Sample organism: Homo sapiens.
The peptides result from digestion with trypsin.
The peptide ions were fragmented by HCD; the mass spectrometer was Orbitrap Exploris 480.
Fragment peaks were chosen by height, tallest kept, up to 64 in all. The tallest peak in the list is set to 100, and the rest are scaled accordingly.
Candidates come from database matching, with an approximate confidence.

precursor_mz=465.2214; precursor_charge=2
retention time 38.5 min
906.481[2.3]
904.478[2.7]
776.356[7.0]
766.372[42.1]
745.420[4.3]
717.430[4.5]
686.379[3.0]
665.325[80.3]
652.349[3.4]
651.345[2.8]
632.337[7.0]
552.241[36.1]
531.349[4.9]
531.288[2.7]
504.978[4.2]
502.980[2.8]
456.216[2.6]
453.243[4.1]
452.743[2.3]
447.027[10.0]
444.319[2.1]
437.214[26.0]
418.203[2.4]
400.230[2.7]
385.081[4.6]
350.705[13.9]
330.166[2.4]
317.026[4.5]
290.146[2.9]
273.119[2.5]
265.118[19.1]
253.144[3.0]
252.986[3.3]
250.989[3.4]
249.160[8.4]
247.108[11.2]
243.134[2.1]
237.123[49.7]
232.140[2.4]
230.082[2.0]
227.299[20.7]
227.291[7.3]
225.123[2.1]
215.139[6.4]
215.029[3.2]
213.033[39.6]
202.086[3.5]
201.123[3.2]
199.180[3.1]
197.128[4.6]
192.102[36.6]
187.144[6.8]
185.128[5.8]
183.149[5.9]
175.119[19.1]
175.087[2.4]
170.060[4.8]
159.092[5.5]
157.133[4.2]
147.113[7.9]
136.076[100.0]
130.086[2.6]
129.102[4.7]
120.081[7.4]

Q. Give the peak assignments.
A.
175.119 → y1
290.146 → y2
437.214 → y3
552.241 → y4
665.325 → y5
766.372 → y6
265.118 → b2
273.119 → y2-NH3
247.108 → b2-H2O
237.123 → a2
456.216 → p-H2O++
187.144 → int. TL-CO
197.128 → int. TL-H2O
215.139 → int. TL
330.166 → int. TLD
120.081 → Imm-F
136.076 → Imm-Y

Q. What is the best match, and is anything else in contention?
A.
#1 YTLDFDR	almost certain
Likely also present: ALLTLADGR/2 at m/z 465.27, with b2 185.128, y2 232.140, y4 418.203, y5 531.288, y6 632.337, y7 745.420